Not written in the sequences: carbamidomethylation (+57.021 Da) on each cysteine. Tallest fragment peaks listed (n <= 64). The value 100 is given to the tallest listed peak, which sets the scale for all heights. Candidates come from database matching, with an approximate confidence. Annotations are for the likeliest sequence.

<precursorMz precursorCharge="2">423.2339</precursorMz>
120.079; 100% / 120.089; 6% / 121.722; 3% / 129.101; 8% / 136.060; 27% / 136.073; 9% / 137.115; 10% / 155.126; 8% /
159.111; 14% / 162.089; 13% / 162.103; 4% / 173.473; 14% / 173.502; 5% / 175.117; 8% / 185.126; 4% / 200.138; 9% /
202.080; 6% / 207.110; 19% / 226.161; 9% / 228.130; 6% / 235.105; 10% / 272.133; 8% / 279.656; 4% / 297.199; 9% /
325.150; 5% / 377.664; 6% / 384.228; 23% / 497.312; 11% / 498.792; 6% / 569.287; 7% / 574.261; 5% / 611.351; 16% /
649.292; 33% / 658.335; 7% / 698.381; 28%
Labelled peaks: y1 +K(+8) at 155.126, y2 +A at 226.161, y3 +A at 297.199, y4 +S at 384.228, y5 +I at 497.312, y6 +N at 611.351, y7 +S at 698.381, b2 +FS at 235.105, y1-H2O at 137.115, a2 at 207.110, internal NI-CO at 200.138, internal SN at 202.080, internal NI at 228.130, imm F at 120.079
Putative peptide: FSNISAAK(+8) (prob. 0.99)
Modified residues: a heavy SILAC label on K8 | Molecular formula: C31[13C]6H60N8[15N]2O12 | Calculated monoisotopic mass: 844.4534 Da | Precursor mass error: -0.2 ppm | Share of listed intensity explained: 57% | Residues the ladder does not order: none

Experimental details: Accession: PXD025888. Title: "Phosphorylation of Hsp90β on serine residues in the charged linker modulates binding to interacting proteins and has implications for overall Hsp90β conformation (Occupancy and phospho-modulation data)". The sample comes from Homo sapiens. Instrument for these spectra: Orbitrap Fusion.